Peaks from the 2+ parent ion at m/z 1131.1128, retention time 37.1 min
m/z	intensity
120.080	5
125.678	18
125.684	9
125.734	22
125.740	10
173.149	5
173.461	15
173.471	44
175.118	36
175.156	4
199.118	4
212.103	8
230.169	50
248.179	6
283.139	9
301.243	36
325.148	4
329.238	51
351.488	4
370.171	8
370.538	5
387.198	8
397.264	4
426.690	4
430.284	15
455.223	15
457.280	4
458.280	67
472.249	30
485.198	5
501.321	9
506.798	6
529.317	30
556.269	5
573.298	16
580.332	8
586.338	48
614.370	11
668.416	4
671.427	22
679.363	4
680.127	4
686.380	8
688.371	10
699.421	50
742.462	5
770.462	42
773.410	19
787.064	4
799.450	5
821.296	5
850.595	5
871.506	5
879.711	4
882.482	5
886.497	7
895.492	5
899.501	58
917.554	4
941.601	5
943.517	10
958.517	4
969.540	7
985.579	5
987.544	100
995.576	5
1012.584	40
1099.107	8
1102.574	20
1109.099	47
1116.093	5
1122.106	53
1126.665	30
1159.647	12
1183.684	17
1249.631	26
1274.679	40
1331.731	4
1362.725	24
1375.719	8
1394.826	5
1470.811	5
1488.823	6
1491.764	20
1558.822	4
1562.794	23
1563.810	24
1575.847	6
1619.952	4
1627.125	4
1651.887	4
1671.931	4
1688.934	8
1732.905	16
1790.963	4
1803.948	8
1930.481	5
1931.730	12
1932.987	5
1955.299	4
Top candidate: [TMT6plex]-VEAGLAELFDTLSLTPAER
Match confidence: confident
Modifications: a TMT 6/10/11-plex tag on the N-terminus
Monoisotopic mass: 2260.2154 Da
Precursor mass error: -1.9 ppm
Share of listed intensity explained: 70%
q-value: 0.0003
Protein: Small ribosomal subunit protein uS4m (CTHT_0032490, G0S573)
Residues: 301-319
Measured neutral mass: 2260.211 Da
Annotated peaks: 175.118 = y1; 472.249 = y4; 573.298 = y5; 686.380 = y6; 773.410 = y7; 886.497 = y8; 987.544 = y9; 1102.574 = y10; 1249.631 = y11; 1362.725 = y12; 1491.764 = y13; 1562.794 = y14; 1732.905 = y16; 1803.948 = y17; 1932.987 = y18; 329.238 = b1; 458.280 = b2; 529.317 = b3; 586.338 = b4; 699.421 = b5; 770.462 = b6; 899.501 = b7; 1012.584 = b8; 1159.647 = b9; 1274.679 = b10; 1375.719 = b11; 1488.823 = b12; 1575.847 = b13; 1688.934 = b14; 455.223 = y4-NH3; 556.269 = y5-NH3; 969.540 = y9-H2O; 1470.811 = b12-H2O; 301.243 = a1; 430.284 = a2; 501.321 = a3; 671.427 = a5; 742.462 = a6; 871.506 = a7; 1122.106 = precursor-H2O++; 120.080 = immonium F; 230.169 = cleaved tag; 1563.810 = y14 M+1

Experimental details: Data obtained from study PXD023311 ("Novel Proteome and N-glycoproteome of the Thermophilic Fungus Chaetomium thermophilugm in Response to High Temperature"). Source species: Thermochaetoides thermophila. The sample: strain: CGMCC 3.17990; material: mycelium; medium: CCM medium; time: 3 days growth; temperature: 30, 50 and 55 °C mixed in one TMT set; fraction: 4. The proteins were cleaved with trypsin. The peptide ions were fragmented by HCD; the mass spectrometer was Q Exactive Plus.